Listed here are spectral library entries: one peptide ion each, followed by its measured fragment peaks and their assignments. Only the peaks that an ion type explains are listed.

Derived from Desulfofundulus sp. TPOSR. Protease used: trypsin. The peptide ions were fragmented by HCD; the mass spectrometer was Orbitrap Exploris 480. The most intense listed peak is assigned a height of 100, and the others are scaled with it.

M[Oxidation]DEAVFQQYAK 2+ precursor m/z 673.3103
1198.581  14 "y10" / 1083.553  22 "y9" / 954.509  58 "y8" / 883.470  54 "y7" / 784.402  100 "y6"
767.375  7 "y6-17" / 641.310  12 "p-64^2+" / 637.333  21 "y5" / 620.306  10 "y5-17" / 562.219  10 "b5"
534.223  6 "a5" / 509.275  20 "y4" / 492.246  9 "y4-17" / 463.150  35 "b4" / 445.138  6 "b4-18"
404.193  7 "internal-FQQ" / 399.150  9 "b4-64" / 392.114  48 "b3" / 381.214  18 "y3" / 374.101  6 "b3-18"
328.116  16 "b3-64" / 316.115  8 "internal-DEA" / 276.136  6 "internal-FQ" / 263.071  58 "b2" / 245.059  8 "b2-18"
218.151  18 "y2" / 199.072  15 "b2-64" / 147.113  21 "y1" / 136.076  18 "imm Y" / 130.087  9 "y1-17"
129.103  60 "y1-18" / 120.081  10 "imm F" / 101.071  17 "imm Q"
Estimated confidence: very strong, 99%